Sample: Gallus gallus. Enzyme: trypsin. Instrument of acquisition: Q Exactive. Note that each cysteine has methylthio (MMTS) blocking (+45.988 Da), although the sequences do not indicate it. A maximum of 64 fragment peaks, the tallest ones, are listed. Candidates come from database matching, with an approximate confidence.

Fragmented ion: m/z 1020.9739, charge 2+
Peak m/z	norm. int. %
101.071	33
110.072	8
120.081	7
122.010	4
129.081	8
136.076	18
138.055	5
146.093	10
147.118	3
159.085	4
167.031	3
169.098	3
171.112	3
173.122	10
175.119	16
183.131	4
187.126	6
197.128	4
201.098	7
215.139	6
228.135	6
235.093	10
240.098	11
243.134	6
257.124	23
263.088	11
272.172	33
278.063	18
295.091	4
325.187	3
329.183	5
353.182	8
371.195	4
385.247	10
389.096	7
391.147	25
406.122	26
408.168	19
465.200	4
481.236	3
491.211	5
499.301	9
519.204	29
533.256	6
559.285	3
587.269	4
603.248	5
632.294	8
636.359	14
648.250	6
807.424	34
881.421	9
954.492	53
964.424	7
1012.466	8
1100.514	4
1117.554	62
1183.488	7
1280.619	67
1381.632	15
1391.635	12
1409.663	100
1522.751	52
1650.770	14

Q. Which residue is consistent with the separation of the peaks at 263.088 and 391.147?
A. The gap is 128.059, which matches glutamine (Q), residue mass 128.059.

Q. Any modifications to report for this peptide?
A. None.

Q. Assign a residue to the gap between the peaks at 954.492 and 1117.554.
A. For a gap of 163.062, the match is tyrosine (Y), with residue mass 163.063.

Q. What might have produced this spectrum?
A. ICQQIEYYFGNHNLPR - near certain

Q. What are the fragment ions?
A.
- y1, 175.119
- y2, 272.172
- y4, 499.301
- y5, 636.359
- y7, 807.424
- y8, 954.492
- y9, 1117.554
- y9^2, 559.285
- y10, 1280.619
- y11, 1409.663
- y12, 1522.751
- b2, 263.088
- b3, 391.147
- b4, 519.204
- b5, 632.294
- y14-NH3^2, 881.421
- a2, 235.093
- a4, 491.211
- parent-NH3^2, 1012.466
- int. IE-CO, 215.139
- int. NL, 228.135
- int. IE, 243.134
- int. QQ, 257.124
- int. CQ, 278.063
- int. NLP, 325.187
- int. QIE-H2O, 353.182
- int. QIE, 371.195
- int. CQQ, 406.122
- int. EYYF, 603.248
- imm(Q), 101.071
- imm(H), 110.072
- imm(F), 120.081
- imm(Y), 136.076

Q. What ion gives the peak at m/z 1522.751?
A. m/z: 1522.751 | Ion: y12 | Description: the last 12 residues (IEYYFGNHNLPR), charge 1+

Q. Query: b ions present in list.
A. b2, b3, b4 and b5.